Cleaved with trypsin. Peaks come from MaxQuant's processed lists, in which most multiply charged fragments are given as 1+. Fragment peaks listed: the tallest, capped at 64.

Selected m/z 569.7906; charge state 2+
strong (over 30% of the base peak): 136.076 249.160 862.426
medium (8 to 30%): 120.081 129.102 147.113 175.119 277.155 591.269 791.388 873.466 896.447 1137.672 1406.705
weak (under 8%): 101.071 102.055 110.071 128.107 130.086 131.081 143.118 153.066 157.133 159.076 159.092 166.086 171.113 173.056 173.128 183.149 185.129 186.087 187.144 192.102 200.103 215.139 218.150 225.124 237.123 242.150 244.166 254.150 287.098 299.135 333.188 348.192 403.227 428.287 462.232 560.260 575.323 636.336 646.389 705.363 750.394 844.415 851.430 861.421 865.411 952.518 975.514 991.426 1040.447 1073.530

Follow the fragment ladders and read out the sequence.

For precursor m/z 569.7906 and charge 2+: neutral mass 1137.567 Da.

y series, C-terminal end first, starting from the mass of water plus a proton (19.018):
y1 175.119: +156.101 = R
y3 333.188: +158.069 = a gap, perhaps A + S, or G + T
y4 462.232: +129.044 = E
y5 591.269: +129.037 = E
y7 791.388: +200.119 = a gap, perhaps L/I + S, or T + V
y8 862.426: +71.038 = A
y9 975.514: +113.088 = L/I
What is left from the last y ion to MH+: 163.06 = Y

b ladder (N-terminus first), start = proton (1.007):
b2 277.155: +276.148 = a gap, perhaps L/I + Y
b3 348.192: +71.037 = A

Combined: YLA[gap 200.119]EE[gap 158.069]R. These steps give only the mass of each gap. I and L are not distinguished.

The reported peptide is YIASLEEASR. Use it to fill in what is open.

Gap 200.119 -> SL (200.116)
Gap 158.069 -> AS (158.069)
The whole peptide comes to 1137.567 Da, against 1137.567 measured.

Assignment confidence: 0.99
Peak annotations:
y(1)+: 175.119
y(3)+: 333.188
y(4)+: 462.232
y(5)+: 591.269
y(7)+: 791.388
y(8)+: 862.426
y(9)+: 975.514
b(2)+: 277.155
b(3)+: 348.192
y(8)-H2O+: 844.415
a(2)+: 249.160
int(AS-CO): 131.081
int(IA-CO): 157.133
int(AS): 159.076
int(IA): 185.129
immonium E: 102.055
immonium Y: 136.076